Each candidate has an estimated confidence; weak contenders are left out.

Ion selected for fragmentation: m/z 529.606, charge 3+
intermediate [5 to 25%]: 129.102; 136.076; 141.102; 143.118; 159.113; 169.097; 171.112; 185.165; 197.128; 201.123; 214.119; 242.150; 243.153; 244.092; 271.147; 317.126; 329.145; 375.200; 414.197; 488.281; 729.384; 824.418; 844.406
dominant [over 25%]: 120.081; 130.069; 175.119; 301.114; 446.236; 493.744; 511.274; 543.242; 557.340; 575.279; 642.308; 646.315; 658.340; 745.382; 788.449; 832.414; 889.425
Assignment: (cam)-ADGLEVLSVAEAAER
Chance of being right: 70%
Next best: none of these - 30%
Observed mass: 1585.796 Da
Peak annotations: internal GL-CO at 143.118, internal GL at 171.112, y1 at 175.119, internal LS at 201.123, b2 at 244.092, b3 at 301.114, y3 at 375.200, b4 at 414.197, y4 at 446.236, b5 at 543.242, y5 at 575.279, b6 at 642.308, y6 at 646.315, y7 at 745.382, b8-H2O at 824.418, y8 at 832.414

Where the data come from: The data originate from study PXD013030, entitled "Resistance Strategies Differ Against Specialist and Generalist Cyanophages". Protein digestion was performed with trypsin. Data were collected with HCD fragmentation on Q Exactive.